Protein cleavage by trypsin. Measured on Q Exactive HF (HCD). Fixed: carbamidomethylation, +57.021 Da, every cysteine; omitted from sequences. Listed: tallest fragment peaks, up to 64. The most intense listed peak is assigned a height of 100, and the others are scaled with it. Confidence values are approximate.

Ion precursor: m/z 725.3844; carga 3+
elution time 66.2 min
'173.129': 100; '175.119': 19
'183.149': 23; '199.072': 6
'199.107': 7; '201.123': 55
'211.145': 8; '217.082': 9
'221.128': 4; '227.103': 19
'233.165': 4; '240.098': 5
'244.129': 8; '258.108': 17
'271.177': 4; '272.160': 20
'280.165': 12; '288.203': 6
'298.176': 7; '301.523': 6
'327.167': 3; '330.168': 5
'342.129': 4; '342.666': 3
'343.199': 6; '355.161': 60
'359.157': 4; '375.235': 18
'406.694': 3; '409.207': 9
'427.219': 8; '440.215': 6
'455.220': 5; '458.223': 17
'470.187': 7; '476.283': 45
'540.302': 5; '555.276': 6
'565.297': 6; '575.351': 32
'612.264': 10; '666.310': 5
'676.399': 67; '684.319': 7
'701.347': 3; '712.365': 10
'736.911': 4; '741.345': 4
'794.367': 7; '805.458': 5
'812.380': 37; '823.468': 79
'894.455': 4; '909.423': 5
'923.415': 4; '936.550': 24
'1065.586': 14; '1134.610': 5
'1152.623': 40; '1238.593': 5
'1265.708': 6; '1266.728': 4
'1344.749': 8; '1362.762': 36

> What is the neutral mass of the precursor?
2173.131 Da, from (m/z − 1.00728) × 3.

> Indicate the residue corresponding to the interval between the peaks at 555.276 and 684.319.
That is a gap of 129.043, so it matches glutamate (E) (residue mass 129.043).

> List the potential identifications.
TVAADPEQPLSELFTVTSLR, probability 0.99

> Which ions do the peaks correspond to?
175.119 y1 | 288.203 y2 | 375.235 y3 | 476.283 y4 | 575.351 y5 | 676.399 y6 | 823.468 y7 | 936.550 y8 | 1065.586 y9 | 1152.623 y10 | 1265.708 y11 | 1362.762 y12 | 201.123 b2 | 272.160 b3 | 343.199 b4 | 458.223 b5 | 555.276 b6 | 684.319 b7 | 812.380 b8 | 909.423 b9 | 1238.593 b12 | 271.177 y2-NH3 | 805.458 y7-H2O | 1134.610 y10-H2O | 1344.749 y12-H2O | 736.911 y13-H2O^2+ | 440.215 b5-H2O | 666.310 b7-H2O | 794.367 b8-H2O | 173.129 a2 | 183.149 internal PL-CO | 199.072 internal SE-H2O | 199.107 internal PE-CO | 211.145 internal PL | 217.082 internal SE | 227.103 internal PE | 240.098 internal EQ-H2O | 258.108 internal EQ | 280.165 internal PLS-H2O | 298.176 internal PLS | 330.168 internal LSE | 342.129 internal DPE | 355.161 internal PEQ | 427.219 internal PLSE | 470.187 internal DPEQ | 540.302 internal PLSEL | 565.297 internal PEQPL

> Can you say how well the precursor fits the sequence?
Expected m/z 725.3828; deviation +2.2 ppm.

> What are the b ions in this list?
b2, b3, b4, b5, b6, b7, b8, b9 and b12.

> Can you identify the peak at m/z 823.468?
The ion y7 accounts for m/z 823.468: the last 7 residues (FTVTSLR), charge 1+.